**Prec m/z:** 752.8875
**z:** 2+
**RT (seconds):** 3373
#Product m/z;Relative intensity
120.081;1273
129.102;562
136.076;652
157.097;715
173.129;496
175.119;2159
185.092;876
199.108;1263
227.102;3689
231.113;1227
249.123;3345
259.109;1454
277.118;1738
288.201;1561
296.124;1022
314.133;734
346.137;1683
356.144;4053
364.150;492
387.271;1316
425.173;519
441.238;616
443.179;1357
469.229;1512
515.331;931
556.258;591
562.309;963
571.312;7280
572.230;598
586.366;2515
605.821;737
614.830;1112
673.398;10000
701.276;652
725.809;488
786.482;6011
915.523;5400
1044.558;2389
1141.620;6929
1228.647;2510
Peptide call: EFSPEEISAQVLR
Reliability: secure, 99%
Mods: none; Formula: C66H105N17O23; Calculated monoisotopic mass: 1503.7569 Da; Protein match: Molecular chaperone DnaK (CAUS1442_LOCUS12874, A0A7S0F524); Species: Craspedostauros australis; Order not shown by the fragments: E1-F2
Assigned peaks: 175.12: y1, 288.20: y2, 387.27: y3, 515.33: y4, 586.37: y5, 673.40: y6, 786.48: y7, 915.52: y8, 1044.56: y9, 1141.62: y10, 571.31: y10^2, 1228.65: y11, 614.83: y11^2, 277.12: b2, 364.15: b3, 562.31: y10-H2O^2, 605.82: y11-H2O^2, 259.11: b2-H2O, 346.14: b3-H2O, 572.23: b5-H2O, 701.28: b6-H2O, 249.12: a2, 157.10: internal SP-CO, 185.09: internal SP, 199.11: internal PE-CO, 227.10: internal PE, 296.12: internal SPE-H2O, 314.13: internal SPE, 356.14: internal PEE, 443.18: internal SPEE, 469.23: internal PEEI, 556.26: internal PEEIS, 120.08: imm F

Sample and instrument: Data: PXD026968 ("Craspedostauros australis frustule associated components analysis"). The biological material was derived from Craspedostauros australis. Sample details: material: frustule (cell wall) extract. Cleavage enzyme: trypsin. The spectra were recorded on Q Exactive HF.